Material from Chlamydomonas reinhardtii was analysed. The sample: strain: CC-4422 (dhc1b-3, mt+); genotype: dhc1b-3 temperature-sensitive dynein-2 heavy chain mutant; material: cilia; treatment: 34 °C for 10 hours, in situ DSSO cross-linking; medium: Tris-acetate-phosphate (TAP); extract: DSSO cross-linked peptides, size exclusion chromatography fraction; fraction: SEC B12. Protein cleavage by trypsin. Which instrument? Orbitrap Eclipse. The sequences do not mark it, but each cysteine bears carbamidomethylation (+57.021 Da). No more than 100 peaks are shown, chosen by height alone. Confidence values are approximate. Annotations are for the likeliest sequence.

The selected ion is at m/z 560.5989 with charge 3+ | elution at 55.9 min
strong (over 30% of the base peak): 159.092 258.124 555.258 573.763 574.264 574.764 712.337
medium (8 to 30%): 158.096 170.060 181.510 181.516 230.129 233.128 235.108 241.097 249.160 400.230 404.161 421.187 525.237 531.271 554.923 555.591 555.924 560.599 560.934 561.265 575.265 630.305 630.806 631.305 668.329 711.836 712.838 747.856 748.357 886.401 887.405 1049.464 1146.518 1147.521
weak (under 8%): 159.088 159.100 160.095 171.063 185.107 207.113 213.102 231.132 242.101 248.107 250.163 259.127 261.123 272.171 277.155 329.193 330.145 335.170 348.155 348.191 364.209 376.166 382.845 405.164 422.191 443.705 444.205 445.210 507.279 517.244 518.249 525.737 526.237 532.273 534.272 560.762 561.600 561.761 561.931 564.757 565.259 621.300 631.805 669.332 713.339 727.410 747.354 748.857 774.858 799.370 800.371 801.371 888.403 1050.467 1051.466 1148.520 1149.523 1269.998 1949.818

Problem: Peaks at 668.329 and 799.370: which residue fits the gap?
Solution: Gap 131.041: methionine (M), residue mass 131.040.

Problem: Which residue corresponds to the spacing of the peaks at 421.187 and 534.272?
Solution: The residue mass of leucine or isoleucine (L/I) is 113.084, which matches the gap of 113.085.

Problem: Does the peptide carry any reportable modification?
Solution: The answer is no.

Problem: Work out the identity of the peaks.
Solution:
272.171 → y2
329.193 → y3
400.230 → y4
531.271 → y5
668.329 → y6
799.370 → y7
886.401 → y8
443.705 → y8++
1049.464 → y9
525.237 → y9++
1146.518 → y10
573.763 → y10++
630.305 → y11++
711.836 → y12++
747.354 → y13++
258.124 → b2
421.187 → b3
534.272 → b4
564.757 → y10-H2O++
621.300 → y11-H2O++
230.129 → a2
554.923 → precursor-NH3+++
560.599 → precursor+++
207.113 → internal-AY-CO
233.128 → internal-PY-CO
235.108 → internal-AY
249.160 → internal-YL-CO
261.123 → internal-PY
277.155 → internal-YL
330.145 → internal-PYS-H2O
348.155 → internal-PYS
348.191 → internal-AYL
159.092 → Imm-W
160.095 → Imm-W 13C
231.132 → a2 13C
250.163 → internal-YL-CO 13C
259.127 → b2 13C
422.191 → b3 13C
444.205 → y8++ 13C
525.737 → y9++ 13C
526.237 → y9++ 13C2
532.273 → y5 13C
555.258 → precursor-NH3+++ 13C
555.591 → precursor-NH3+++ 13C2
555.924 → precursor-NH3+++ 13C3
560.934 → precursor+++ 13C
561.265 → precursor+++ 13C2
561.600 → precursor+++ 13C3
565.259 → y10-H2O++ 13C
574.264 → y10++ 13C
574.764 → y10++ 13C2
575.265 → y10++ 13C3
630.806 → y11++ 13C
631.305 → y11++ 13C2
631.805 → y11++ 13C3
669.332 → y6 13C
712.337 → y12++ 13C
712.838 → y12++ 13C2
713.339 → y12++ 13C3
800.371 → y7 13C
801.371 → y7 13C2
887.405 → y8 13C
888.403 → y8 13C2
1050.467 → y9 13C
1051.466 → y9 13C2
1147.521 → y10 13C
1148.520 → y10 13C2
1149.523 → y10 13C3

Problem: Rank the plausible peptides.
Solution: WAYLPYSMHMAGPR (confidence 0.99)

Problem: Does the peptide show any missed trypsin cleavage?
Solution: None present.

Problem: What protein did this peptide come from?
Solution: sulfate adenylyltransferase (CHLRE_03g203850v5, A0A2K3DZ59), residues 326 to 339; it is shared, with other genes numbering 2.